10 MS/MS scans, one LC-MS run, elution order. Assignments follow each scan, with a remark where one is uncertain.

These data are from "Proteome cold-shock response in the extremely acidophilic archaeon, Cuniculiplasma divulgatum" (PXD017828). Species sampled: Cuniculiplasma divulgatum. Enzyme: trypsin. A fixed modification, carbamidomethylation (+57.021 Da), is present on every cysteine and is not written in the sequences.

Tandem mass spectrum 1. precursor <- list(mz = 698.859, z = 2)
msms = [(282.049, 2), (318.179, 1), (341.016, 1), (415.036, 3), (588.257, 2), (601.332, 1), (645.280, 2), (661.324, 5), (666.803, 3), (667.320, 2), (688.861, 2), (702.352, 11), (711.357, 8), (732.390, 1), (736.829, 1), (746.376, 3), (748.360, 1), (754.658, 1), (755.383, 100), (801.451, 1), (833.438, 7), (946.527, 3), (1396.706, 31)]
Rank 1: ETGYITSNGVEVK
Estimated confidence: 90%
Modified residues: none | Calculated mass: 1395.6882 Da | Bonds covered: 3 of 12 | Protein: Oxidoreductase (CPM_0352, A0A1N5SWW2)
Fragment annotation: 732.390 [y7] | 833.438 [y8] | 946.527 [y9]

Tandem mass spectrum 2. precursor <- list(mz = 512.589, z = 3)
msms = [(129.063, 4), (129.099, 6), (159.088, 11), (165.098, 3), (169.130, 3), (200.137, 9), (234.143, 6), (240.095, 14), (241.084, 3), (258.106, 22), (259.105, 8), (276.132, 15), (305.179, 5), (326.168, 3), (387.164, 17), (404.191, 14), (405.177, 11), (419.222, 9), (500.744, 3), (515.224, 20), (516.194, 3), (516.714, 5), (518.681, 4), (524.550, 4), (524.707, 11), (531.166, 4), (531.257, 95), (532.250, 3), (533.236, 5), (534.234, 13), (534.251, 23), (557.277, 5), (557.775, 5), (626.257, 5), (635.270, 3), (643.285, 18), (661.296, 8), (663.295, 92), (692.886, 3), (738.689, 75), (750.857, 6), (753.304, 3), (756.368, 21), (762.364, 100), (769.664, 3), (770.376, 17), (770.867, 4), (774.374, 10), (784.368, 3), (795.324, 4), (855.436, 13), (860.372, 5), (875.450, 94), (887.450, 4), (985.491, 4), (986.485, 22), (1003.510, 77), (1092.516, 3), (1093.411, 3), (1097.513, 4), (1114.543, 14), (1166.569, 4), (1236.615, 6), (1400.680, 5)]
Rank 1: EQFQQLVEDNASK
Estimated confidence: 90%
Modified residues: none | Calculated mass: 1534.7264 Da | Bonds covered: 10 of 12 | Protein: S-adenosylmethionine synthetase (CPM_0006, A0A1N5RYP3)
Fragment annotation: 234.143 [y2] | 305.179 [y3] | 419.222 [y4] | 534.251 [y5] | 663.295 [y6] | 762.364 [y7] | 875.450 [y8] | 1003.510 [y9] | 258.106 [b2] | 405.177 [b3] | 533.236 [b4] | 661.296 [b5] | 774.374 [b6] | 985.491 [y9-H2O] | 986.485 [y9-NH3] | 1114.543 [y10-NH3] | 557.277 [y10-H2O 2+] | 557.775 [y10-NH3 2+] | 240.095 [b2-H2O] | 241.084 [b2-NH3] | 387.164 [b3-H2O] | 515.224 [b4-H2O] | 643.285 [b5-H2O] | 756.368 [b6-H2O] | 855.436 [b7-H2O] | 276.132 [int(QF)] | 404.191 [int(QFQ)] | 532.250 [int(QFQQ)]

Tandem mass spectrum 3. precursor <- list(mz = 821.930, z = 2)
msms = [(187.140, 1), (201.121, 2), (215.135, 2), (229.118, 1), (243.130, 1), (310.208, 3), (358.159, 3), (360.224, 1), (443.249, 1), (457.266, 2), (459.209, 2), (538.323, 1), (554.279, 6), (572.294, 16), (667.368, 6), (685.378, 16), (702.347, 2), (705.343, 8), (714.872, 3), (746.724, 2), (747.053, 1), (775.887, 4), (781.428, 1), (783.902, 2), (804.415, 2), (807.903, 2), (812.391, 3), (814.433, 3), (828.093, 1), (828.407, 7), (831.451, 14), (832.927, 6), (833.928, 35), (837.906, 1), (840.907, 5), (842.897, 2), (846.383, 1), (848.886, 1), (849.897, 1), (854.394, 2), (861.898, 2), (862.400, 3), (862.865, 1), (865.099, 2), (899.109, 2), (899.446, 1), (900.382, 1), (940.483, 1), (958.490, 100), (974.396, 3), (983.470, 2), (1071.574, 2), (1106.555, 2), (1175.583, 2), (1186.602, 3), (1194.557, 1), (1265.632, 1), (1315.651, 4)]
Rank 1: LTIEDIPGVGEATAEK
Estimated confidence: 90%
Modified residues: none | Calculated mass: 1641.8461 Da | Bonds covered: 7 of 15 | Protein: DNA repair and recombination protein RadA (radA, A0A1N5SRZ5)
Fragment annotation: 705.343 [y7] | 804.415 [y8] | 958.490 [y10] | 1071.574 [y11] | 1186.602 [y12] | 1315.651 [y13] | 714.872 [y14 2+] | 215.135 [b2] | 457.266 [b4] | 572.294 [b5] | 685.378 [b6] | 940.483 [y10-H2O] | 310.208 [b3-H2O] | 554.279 [b5-H2O] | 667.368 [b6-H2O] | 1106.555 [b11-H2O] | 229.118 [int(DI)] | 459.209 [int(TIED)]

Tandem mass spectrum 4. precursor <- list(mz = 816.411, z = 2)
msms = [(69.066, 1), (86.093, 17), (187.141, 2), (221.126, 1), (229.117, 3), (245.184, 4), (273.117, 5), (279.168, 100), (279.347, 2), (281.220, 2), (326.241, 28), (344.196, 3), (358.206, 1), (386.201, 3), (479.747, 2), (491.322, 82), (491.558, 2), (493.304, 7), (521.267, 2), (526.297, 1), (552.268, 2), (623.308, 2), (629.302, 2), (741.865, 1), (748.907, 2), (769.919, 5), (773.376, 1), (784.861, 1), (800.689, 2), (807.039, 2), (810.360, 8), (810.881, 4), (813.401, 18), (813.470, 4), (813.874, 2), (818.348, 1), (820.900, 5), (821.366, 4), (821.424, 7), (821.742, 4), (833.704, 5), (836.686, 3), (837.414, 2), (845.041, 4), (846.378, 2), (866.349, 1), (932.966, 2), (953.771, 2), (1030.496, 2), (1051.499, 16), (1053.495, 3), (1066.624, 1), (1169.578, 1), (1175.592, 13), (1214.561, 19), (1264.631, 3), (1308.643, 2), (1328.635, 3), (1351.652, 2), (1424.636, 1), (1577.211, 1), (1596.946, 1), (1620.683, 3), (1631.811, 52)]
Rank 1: DILDPGSSMVNIGASR
Estimated confidence: 60%
Fragment annotation: 1175.592 [y12] | 229.117 [b2] | 1631.811 [prec] | 86.093 [imm(L/I)]

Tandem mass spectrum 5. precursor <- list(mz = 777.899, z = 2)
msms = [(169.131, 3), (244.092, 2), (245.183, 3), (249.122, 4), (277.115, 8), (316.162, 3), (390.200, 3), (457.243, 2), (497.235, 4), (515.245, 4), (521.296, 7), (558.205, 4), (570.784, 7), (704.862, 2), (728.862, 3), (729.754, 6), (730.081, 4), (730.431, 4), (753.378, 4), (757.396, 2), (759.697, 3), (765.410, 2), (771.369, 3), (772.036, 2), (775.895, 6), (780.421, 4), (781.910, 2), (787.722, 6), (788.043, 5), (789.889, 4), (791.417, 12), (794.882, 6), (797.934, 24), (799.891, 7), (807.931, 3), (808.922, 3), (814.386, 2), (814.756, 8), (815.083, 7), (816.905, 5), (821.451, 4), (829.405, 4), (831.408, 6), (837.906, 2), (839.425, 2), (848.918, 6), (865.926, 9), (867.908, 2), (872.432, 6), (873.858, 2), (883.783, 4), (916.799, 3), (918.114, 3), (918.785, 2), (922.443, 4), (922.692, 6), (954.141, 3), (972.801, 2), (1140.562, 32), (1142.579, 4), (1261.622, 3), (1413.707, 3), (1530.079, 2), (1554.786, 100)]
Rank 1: FAPVPTENIEYFK
Estimated confidence: 90%
Modified residues: none | Calculated mass: 1553.7766 Da | Bonds covered: 4 of 12 | Protein: Uncharacterized protein (CSP5_1658, A0A1N5W4H7)
Fragment annotation: 457.243 [y3] | 1140.562 [y9] | 570.784 [y9 2+] | 316.162 [b3] | 1261.622 [b11] | 1554.786 [prec]

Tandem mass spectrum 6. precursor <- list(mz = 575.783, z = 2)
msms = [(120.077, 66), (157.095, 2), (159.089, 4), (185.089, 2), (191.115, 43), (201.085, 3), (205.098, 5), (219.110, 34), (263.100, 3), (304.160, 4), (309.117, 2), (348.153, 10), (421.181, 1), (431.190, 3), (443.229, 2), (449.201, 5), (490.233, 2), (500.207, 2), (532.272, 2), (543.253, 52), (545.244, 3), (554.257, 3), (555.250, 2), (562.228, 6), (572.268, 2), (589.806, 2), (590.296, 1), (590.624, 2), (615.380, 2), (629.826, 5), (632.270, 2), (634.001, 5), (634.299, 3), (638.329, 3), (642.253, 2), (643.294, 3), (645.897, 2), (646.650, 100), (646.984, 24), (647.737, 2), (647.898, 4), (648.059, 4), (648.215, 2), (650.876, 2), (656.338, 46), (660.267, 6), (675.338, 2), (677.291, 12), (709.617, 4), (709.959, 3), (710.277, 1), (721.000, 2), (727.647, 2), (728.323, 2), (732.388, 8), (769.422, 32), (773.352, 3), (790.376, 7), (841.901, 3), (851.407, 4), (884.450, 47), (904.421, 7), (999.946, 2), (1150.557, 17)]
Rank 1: TMWSIIDER
Estimated confidence: 90%
Modified residues: none | Calculated mass: 1149.5488 Da | Bonds covered: 3 of 8
Fragment annotation: 304.160 [y2] | 532.272 [y4] | 732.388 [b6] | 205.098 [a2] | 1150.557 [prec] | 159.089 [imm(W)]

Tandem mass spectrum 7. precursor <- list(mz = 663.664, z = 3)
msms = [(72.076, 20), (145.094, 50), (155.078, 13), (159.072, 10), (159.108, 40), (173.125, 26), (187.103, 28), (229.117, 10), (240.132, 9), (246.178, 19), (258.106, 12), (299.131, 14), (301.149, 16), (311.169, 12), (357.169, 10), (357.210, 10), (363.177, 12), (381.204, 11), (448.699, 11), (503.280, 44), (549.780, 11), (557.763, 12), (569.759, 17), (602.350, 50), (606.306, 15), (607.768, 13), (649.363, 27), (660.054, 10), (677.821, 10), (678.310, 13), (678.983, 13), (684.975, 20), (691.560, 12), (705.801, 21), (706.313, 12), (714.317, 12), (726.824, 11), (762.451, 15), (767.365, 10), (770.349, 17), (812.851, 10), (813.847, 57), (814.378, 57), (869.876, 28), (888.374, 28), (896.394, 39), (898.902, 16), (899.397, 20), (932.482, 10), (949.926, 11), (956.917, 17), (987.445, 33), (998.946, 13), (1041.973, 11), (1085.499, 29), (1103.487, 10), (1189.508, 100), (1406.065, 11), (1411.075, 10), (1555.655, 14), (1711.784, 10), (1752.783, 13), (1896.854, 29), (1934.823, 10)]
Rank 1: EKPWSGGGNAGDALEVFVR
Estimated confidence: 60%
Fragment annotation: 649.363 [y5] | 762.451 [y6] | 503.280 [y9 2+] | 240.132 [b2-H2O] | 896.394 [b9-NH3] | 448.699 [b9-NH3 2+] | 569.759 [b12-H2O 2+] | 726.824 [b15-NH3 2+]

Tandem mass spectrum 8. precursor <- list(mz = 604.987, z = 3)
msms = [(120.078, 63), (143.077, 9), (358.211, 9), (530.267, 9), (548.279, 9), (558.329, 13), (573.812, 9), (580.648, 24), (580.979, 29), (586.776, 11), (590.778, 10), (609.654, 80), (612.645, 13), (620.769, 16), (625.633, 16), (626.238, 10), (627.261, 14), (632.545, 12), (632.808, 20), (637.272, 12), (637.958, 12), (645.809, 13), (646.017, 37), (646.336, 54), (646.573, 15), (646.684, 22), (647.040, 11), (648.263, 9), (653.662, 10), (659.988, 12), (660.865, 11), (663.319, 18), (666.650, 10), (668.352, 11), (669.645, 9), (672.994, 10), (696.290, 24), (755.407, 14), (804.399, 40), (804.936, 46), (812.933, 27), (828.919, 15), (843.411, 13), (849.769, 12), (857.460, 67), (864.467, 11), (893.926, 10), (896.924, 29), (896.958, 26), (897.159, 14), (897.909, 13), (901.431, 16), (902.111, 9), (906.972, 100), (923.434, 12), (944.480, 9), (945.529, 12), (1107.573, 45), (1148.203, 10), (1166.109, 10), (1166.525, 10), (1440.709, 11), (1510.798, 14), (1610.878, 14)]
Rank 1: SFAQAGIEDIIVTTGYK
Estimated confidence: 60%
Fragment annotation: 668.352 [y6] | 804.399 [b8] | 646.336 [y12-NH3 2+] | 906.972 [prec 2+]

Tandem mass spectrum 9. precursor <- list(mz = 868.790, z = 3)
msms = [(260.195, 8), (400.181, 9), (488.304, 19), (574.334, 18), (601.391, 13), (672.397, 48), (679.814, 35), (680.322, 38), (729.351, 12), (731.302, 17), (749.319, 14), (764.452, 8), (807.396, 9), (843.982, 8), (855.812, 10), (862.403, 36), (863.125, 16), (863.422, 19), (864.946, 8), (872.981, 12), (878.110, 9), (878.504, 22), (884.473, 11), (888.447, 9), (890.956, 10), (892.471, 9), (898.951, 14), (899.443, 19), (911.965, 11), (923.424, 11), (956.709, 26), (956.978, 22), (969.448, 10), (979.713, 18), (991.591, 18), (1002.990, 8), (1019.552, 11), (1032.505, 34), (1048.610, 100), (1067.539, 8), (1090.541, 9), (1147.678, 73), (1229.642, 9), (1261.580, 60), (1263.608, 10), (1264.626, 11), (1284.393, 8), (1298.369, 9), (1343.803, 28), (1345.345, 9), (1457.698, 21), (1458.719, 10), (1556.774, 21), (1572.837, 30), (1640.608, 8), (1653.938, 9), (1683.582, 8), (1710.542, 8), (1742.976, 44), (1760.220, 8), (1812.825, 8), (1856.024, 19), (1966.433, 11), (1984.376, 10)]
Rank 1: SGMGESTVIGLGGDPVVGLNYIDILK
Estimated confidence: 90%
Modified residues: none | Calculated mass: 2603.3517 Da | Bonds covered: 12 of 25 | Protein: Succinate--CoA ligase [ADP-forming] subunit alpha (sucD, A0A1N5VFX6)
Fragment annotation: 260.195 [y2] | 488.304 [y4] | 601.391 [y5] | 764.452 [y6] | 878.504 [y7] | 991.591 [y8] | 1048.610 [y9] | 1147.678 [y10] | 574.334 [y10 2+] | 1343.803 [y12] | 672.397 [y12 2+] | 1572.837 [y15] | 1742.976 [y17] | 1856.024 [y18] | 749.319 [b8] | 862.403 [b9] | 1032.505 [b11] | 1261.580 [b14] | 1457.698 [b16] | 1556.774 [b17] | 731.302 [b8-H2O] | 863.125 [prec-NH3 3+]

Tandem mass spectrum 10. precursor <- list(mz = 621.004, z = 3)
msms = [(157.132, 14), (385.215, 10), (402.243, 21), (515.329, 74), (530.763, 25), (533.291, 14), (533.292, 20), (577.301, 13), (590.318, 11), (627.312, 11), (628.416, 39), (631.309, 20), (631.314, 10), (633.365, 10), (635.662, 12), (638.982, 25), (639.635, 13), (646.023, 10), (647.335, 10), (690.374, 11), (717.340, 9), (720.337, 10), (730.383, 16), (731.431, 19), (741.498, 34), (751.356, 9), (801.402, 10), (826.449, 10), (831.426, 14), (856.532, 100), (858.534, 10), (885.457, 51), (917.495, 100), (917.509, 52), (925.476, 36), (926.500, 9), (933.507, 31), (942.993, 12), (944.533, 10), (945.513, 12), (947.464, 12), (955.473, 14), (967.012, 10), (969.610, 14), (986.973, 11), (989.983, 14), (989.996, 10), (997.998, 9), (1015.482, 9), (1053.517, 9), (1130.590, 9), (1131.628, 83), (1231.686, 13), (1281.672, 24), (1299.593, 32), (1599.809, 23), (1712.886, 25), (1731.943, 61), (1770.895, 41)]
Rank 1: IGLTDMVTLGEVVSDAIK
Estimated confidence: 90%
Modified residues: none | Calculated mass: 1859.9914 Da | Bonds covered: 6 of 17 | Protein: Glycine hydroxymethyltransferase (CPM_0478, A0A1N5TAK7)
Fragment annotation: 533.292 [y5] | 731.431 [y7] | 917.495 [y9] | 1131.628 [y11] | 631.314 [b6] | 730.383 [b7] | 831.426 [b8] | 926.500 [b9-H2O]